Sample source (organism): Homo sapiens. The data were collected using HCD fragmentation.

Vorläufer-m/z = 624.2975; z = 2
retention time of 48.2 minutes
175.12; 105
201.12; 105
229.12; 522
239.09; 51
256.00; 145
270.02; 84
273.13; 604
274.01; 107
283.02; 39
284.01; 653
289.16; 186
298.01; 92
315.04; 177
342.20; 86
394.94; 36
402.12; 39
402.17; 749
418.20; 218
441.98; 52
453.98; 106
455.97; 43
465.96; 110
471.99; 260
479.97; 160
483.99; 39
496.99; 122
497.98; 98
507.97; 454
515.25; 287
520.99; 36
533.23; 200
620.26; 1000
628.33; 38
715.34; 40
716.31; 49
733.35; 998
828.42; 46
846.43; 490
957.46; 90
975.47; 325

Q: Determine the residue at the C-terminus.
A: R, arginine.

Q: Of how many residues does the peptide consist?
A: Its length is 10 residues.

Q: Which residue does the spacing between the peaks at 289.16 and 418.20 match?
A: With a residue mass of 129.04, glutamate (E) matches the gap of 129.04.

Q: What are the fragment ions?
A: 175.12 [y1]; 289.16 [y2]; 418.20 [y3]; 533.23 [y4]; 620.26 [y5]; 733.35 [y6]; 846.43 [y7]; 975.47 [y8]; 273.13 [b2]; 402.17 [b3]; 515.25 [b4]; 628.33 [b5]; 715.34 [y6-H2O]; 716.31 [y6-NH3]; 828.42 [y7-H2O]; 957.46 [y8-H2O]; 201.12 [int. LS]; 229.12 [int. VE]; 342.20 [int. VEI]

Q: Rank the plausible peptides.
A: [+42.0106]-MVEILSDENR (0.99)

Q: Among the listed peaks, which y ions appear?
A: y1, y2, y3, y4, y5, y6, y7 and y8.

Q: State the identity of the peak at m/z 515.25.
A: The peak at m/z 515.25 comes from b4, that is, the first 4 residues (MVEI), charge 1+.